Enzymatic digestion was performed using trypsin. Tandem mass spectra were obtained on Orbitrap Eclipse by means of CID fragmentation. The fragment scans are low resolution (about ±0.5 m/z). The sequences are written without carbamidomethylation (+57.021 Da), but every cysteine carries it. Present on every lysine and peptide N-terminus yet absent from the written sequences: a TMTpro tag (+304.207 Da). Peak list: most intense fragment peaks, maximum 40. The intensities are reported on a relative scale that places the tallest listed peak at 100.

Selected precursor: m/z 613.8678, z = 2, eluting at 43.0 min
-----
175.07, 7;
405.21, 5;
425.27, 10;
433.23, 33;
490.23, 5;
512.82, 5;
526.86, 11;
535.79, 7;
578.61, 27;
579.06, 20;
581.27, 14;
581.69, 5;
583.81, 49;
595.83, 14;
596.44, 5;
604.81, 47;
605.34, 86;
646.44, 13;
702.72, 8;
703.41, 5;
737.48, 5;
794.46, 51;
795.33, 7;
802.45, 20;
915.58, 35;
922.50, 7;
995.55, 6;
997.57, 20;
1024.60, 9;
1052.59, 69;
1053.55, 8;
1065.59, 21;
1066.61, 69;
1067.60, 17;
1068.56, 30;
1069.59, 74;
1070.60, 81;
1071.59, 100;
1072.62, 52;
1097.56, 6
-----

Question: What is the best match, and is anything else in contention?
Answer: QGGVGVLHR (confidence 99%)

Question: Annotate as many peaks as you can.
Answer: b8 = 1052.59; y8 = 794.46; parent-H2O++ = 604.81; b7 = 915.58; b1 = 433.23; b6 = 802.45; y5 = 581.27; b4 = 646.44; b8++ = 526.86; y3 = 425.27; a8 = 1024.60; b8 M+1 = 1053.55; y1 = 175.07; y8 M+1 = 795.33; b2 = 490.23; a1 = 405.21; b5 = 703.41; y7 = 737.48

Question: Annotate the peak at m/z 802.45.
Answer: The annotation at m/z 802.45 is b6, which stands for the first 6 residues (QGGVGV), charge 1+.

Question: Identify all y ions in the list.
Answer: y1, y3, y5, y7 and y8.

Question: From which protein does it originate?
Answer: Inosine-5'-monophosphate dehydrogenase (guaB, A0A291QED6), residues 72 to 80.